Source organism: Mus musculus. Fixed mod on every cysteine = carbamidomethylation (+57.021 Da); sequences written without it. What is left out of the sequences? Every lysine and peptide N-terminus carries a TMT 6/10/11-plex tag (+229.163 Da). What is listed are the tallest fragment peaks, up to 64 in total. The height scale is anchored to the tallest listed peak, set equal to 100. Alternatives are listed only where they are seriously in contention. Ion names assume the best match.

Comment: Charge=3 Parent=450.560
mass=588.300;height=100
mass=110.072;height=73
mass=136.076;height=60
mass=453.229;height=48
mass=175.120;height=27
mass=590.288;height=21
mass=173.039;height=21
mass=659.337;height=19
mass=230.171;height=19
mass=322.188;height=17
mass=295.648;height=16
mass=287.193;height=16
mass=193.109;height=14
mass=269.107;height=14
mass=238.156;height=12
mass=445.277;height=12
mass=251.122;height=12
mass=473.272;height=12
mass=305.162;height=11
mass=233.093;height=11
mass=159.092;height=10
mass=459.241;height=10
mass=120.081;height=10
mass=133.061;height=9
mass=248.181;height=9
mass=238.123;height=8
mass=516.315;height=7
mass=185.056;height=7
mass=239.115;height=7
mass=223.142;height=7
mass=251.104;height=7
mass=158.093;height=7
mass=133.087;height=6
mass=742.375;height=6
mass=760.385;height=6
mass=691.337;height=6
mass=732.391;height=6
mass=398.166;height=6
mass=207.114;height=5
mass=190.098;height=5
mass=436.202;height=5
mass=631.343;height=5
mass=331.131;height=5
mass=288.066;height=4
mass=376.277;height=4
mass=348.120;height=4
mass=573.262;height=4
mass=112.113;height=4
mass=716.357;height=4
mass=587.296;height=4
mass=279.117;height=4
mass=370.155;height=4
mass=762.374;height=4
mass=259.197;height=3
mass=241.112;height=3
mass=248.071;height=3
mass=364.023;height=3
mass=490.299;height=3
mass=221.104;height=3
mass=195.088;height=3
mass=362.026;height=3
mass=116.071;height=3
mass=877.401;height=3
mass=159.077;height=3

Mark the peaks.
110.072,imm(H)
120.081,imm(F)
158.093,y_1-NH3
159.092,imm(W)
175.120,y_1
221.104,internal TH-H2O
230.171,cleaved tag
239.115,internal TH
241.112,internal HM-CO
251.122,internal MF-CO
259.197,a_1
269.107,internal HM
279.117,internal MF
287.193,b_1
295.648,y_4++
305.162,y_2-NH3
322.188,y_2
370.155,internal THM
436.202,y_3-NH3
445.277,a_2
453.229,y_3
473.272,b_2
573.262,y_4-NH3
588.300,b_3
590.288,y_4
631.343,a_4
659.337,b_4
691.337,y_5
732.391,a_5
742.375,b_5-H2O
760.385,b_5
762.374,y_6
877.401,y_7

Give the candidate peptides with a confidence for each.
GWN(deam)ATHMFR (99%)

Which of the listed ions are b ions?
b1, b2, b3, b4 and b5.

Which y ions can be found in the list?
y1, y2, y3, y4, y5, y6 and y7.